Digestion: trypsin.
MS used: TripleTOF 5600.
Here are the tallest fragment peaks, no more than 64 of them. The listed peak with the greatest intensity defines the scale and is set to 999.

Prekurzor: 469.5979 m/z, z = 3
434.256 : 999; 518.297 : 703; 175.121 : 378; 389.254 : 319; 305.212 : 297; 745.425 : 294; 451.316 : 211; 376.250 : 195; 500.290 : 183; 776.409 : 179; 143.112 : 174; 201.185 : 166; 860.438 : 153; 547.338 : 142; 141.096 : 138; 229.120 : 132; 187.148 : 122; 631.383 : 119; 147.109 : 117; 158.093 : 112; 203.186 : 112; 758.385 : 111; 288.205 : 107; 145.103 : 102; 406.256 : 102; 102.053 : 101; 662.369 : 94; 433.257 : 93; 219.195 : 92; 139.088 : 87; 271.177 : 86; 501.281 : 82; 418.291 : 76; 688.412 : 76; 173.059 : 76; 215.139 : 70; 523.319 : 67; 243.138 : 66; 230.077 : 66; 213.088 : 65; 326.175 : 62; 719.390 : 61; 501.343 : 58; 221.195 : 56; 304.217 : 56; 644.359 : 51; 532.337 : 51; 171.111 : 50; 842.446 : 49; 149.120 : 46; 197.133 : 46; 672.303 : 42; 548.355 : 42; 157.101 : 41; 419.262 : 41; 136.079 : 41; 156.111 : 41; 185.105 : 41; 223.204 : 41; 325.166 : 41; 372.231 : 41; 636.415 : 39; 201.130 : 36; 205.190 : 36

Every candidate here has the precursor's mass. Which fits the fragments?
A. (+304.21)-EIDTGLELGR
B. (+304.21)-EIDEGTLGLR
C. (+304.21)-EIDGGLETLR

Option C.

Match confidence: 0.99
Interpreted peaks:
- y1 +R, 175.121
- y2 +L, 288.205
- y3 +T, 389.254
- y4 +E, 518.297
- y5 +L, 631.383
- y6 +G, 688.412
- y7 +G, 745.425
- y8 +D, 860.438
- b1 +(+304.21)-E, 434.256
- b2 +I, 547.338
- b3 +D, 662.369
- b4 +G, 719.390
- b5 +G, 776.409
- y1-NH3, 158.093
- y2-NH3, 271.177
- y3-NH3, 372.231
- y4-H2O, 500.290
- y8-H2O, 842.446
- b3-H2O, 644.359
- a1, 406.256
- int(TL), 215.139
- int(ID), 229.120
- int(DGG), 230.077
- int(LE), 243.138
- tag ion, 305.212